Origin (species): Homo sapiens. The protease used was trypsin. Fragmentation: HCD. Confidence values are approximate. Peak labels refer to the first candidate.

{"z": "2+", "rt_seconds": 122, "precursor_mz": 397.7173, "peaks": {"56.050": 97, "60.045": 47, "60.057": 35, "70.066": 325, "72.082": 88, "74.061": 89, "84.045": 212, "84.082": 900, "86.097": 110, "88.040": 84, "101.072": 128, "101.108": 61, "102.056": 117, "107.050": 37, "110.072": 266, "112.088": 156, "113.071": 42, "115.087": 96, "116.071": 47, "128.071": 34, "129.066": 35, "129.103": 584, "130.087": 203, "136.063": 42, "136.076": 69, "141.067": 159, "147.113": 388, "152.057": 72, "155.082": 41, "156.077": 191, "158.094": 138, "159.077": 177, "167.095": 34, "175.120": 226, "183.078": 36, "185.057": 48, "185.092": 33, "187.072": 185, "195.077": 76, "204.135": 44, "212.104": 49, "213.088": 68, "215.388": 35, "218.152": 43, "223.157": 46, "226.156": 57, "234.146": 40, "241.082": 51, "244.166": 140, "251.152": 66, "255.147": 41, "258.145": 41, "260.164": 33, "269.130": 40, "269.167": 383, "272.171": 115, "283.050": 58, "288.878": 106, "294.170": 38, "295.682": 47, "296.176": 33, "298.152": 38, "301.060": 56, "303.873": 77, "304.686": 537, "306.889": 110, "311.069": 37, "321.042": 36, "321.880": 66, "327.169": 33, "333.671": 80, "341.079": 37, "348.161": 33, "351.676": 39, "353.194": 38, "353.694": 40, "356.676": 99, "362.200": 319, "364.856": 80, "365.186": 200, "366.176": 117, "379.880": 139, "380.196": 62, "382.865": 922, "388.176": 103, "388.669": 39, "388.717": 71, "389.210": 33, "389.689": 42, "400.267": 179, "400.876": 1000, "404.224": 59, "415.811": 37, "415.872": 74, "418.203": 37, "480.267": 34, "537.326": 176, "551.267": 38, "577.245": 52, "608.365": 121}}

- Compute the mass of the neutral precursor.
  793.420 Da. Working: subtract the proton mass 1.00728 from the m/z, then multiply by 2.

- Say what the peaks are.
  [(147.113, "y1 +K"), (244.166, "y2 +P"), (400.267, "y3 +R"), (537.326, "y4 +H"), (269.167, "y4²⁺"), (608.365, "y5 +A"), (304.686, "y5²⁺"), (362.200, "y6²⁺ +D"), (187.072, "b2 +AD"), (551.267, "b5 +AHR"), (129.103, "y1-H2O"), (130.087, "y1-NH3"), (226.156, "y2-H2O"), (296.176, "y5-NH3²⁺"), (353.194, "y6-H2O²⁺"), (159.077, "a2"), (388.717, "p-H2O²⁺"), (70.066, "imm. P"), (84.082, "imm. K-NH3"), (88.040, "imm. D"), (101.108, "imm. K"), (110.072, "imm. H"), (112.088, "imm. R-NH3")]

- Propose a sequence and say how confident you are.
  ADAHRPK (secure, 99%)